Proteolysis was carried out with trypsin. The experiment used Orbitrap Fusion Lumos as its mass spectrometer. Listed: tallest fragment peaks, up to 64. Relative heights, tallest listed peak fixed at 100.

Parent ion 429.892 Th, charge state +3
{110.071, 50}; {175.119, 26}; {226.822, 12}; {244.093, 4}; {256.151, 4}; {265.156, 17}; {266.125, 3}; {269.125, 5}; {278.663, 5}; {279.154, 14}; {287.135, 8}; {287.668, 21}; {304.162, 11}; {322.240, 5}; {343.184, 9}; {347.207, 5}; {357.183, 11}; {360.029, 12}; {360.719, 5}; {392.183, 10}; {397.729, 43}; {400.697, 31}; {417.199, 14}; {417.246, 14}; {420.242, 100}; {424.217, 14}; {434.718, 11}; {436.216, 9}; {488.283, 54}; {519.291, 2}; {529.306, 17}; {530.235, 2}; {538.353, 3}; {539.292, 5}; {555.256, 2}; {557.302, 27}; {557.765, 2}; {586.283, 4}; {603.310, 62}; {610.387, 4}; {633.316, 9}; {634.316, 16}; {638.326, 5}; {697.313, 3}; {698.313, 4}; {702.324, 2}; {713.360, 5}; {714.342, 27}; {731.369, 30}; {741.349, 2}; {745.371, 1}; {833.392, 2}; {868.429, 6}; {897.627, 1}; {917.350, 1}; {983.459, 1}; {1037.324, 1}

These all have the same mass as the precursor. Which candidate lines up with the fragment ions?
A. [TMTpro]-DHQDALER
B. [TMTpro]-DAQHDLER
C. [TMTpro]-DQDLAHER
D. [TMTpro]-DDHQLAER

Answer: A ([TMTpro]-DHQDALER).

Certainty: 0.99
Fragment matches: 110.071: imm. H; 175.119: y1; 244.093: internal-QD; 266.125: internal-HQ; 279.154: b2++; 287.135: y2-NH3; 304.162: y2; 343.184: b3++; 357.183: y6-H2O++; 392.183: b4-NH3++; 400.697: b4++; 417.246: y3; 420.242: b1; 424.217: prec-NH3+++; 434.718: y7++; 436.216: b5++; 488.283: y4; 529.306: a2; 539.292: b2-H2O; 557.302: b2; 586.283: y5-NH3; 603.310: y5; 713.360: y6-H2O; 714.342: y6-NH3; 731.369: y6; 868.429: y7